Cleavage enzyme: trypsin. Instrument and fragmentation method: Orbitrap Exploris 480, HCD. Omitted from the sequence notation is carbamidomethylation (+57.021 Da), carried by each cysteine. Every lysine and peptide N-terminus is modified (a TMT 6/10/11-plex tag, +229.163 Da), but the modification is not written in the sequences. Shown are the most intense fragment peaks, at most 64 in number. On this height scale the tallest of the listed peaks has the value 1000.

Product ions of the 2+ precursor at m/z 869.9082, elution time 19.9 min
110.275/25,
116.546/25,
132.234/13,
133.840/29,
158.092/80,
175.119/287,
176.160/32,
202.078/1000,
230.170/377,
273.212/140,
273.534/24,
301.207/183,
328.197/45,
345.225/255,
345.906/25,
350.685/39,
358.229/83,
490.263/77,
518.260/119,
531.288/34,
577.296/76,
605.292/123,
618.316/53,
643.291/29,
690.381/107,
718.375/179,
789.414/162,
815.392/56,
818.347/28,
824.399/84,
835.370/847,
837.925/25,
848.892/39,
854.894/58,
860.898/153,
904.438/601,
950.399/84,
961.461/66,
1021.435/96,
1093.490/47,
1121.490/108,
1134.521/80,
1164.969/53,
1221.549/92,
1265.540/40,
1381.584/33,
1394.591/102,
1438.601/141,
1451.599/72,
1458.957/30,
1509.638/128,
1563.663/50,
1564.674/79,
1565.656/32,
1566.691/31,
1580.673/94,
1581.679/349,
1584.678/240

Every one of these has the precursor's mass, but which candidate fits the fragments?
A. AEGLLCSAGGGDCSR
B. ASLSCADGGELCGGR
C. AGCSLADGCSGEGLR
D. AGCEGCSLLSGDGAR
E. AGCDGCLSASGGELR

AGCSLADGCSGEGLR, listed as C. Count the b and y ions that match: 4 for A, 4 for B, 23 for C, 8 for D and 13 for E.

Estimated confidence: almost certain
Assigned peaks: y8 at 835.370 | b7 at 904.438 | intact tag at 230.170 | y1 at 175.119 | y3 at 345.225 | b1 at 301.207 | b5 at 718.375 | b6 at 789.414 | precursor-H2O(2+) at 860.898 | y14 at 1438.601 | a1 at 273.212 | b4 at 605.292 | b3 at 518.260 | b9 at 1121.490 | a5 at 690.381 | b12 at 1394.591 | y10 at 1021.435 | y12 at 1221.549 | y9 at 950.399 | b2 at 358.229 | y1-NH3 at 158.092 | y11 at 1134.521 | a3 at 490.263 | a4 at 577.296 | b13 at 1451.599 | b8 at 961.461 | y6 at 618.316 | a9 at 1093.490 | y3-NH3 at 328.197 | b11 at 1265.540 | y5 at 531.288 | y13 at 1381.584 | y8-NH3 at 818.347